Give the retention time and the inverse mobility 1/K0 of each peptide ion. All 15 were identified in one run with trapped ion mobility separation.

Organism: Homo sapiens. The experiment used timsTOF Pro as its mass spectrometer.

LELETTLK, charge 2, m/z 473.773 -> 1/K0 0.836, RT 45.8 min
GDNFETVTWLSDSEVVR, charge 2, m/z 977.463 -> 1/K0 1.139, RT 78.7 min
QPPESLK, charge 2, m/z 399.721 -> 1/K0 0.796, RT 17.5 min
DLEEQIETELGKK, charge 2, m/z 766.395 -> 1/K0 1.059, RT 64.6 min
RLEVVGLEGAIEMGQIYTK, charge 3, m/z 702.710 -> 1/K0 1.016, RT 79.3 min
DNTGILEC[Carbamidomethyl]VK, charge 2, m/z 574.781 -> 1/K0 0.892, RT 46.7 min
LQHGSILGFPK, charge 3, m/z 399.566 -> 1/K0 0.765, RT 45.9 min
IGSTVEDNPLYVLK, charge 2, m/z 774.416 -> 1/K0 1.040, RT 68.6 min
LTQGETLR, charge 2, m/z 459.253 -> 1/K0 0.817, RT 21.0 min
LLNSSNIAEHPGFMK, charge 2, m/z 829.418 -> 1/K0 1.121, RT 48.3 min
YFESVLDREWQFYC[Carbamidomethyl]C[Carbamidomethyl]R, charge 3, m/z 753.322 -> 1/K0 0.892, RT 78.7 min
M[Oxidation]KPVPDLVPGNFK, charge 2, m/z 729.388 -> 1/K0 0.994, RT 50.4 min
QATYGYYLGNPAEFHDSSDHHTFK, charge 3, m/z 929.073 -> 1/K0 1.052, RT 49.6 min
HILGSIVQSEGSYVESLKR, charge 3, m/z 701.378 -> 1/K0 0.969, RT 63.1 min
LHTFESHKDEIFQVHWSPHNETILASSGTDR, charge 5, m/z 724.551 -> 1/K0 0.992, RT 56.5 min